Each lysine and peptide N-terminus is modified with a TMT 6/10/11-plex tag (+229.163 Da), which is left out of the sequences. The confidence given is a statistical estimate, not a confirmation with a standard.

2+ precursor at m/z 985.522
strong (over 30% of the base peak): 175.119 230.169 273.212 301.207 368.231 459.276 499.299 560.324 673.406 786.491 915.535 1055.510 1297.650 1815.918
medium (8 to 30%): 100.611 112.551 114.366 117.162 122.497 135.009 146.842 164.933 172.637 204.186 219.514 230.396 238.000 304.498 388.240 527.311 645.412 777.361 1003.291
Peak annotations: 175.119 y1 +R, 499.299 y4 +NPL, 1055.510 y10, 301.207 b1 +A, 388.240 b2 +S, 459.276 b3 +A, 560.324 b4 +T, 673.406 b5 +I, 786.491 b6 +I, 915.535 b7 +E, 368.231 y3-NH3, 273.212 a1, 645.412 a5, 230.169 tag ion
Peptide matches:
#1 ASATIIEPAGESDNPLR	0.99
Calculated mass: 1969.0319 Da
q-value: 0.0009

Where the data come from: The sample was obtained from Canis lupus familiaris. APEX2 biotin-phenol labelling, SP3 digestion with trypsin, TMT10plex labelling, high-pH fractionation into 6 fractions, nanoLC on Orbitrap Fusion Lumos, data-dependent acquisition. Recorded for this sample: strain: MDCK-II. Cleaved with trypsin. Source instrument: Orbitrap Fusion Lumos.